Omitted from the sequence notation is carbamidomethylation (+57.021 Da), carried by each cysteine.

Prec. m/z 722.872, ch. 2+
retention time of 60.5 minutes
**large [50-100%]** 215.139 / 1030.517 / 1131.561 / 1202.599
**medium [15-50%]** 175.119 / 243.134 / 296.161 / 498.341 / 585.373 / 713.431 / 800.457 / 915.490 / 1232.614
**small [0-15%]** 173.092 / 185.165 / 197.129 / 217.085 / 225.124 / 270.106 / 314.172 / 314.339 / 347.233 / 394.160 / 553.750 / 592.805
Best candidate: EIATDDSQSPLIR (confidence 90%)
Mods: none | Chemical formula: C60H101N17O24 | Calculated mass: 1443.7205 Da | Intensity explained: 86% | Cleavages seen: 9 of 12 | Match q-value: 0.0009 | Neutral mass: 1443.729 Da
Fragment assignments: 173.092 [AT internal], 175.119 [y1], 215.139 [a2], 225.124 [b2-H2O], 243.134 [b2], 296.161 [b3-H2O], 314.172 [b3], 498.341 [y4], 585.373 [y5], 592.805 [y11-H2O 2+], 713.431 [y6], 800.457 [y7], 915.490 [y8], 1030.517 [y9], 1131.561 [y10], 1202.599 [y11]

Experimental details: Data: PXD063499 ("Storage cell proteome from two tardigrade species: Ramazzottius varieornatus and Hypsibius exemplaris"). Species in the dataset: Ramazzottius varieornatus and Hypsibius exemplaris. Recorded for this sample: material: storage cells; treatment: starved 48 h. Peptides were produced with trypsin as the protease. The fragmentation method was HCD, and the measurements were made on Orbitrap Exploris 480.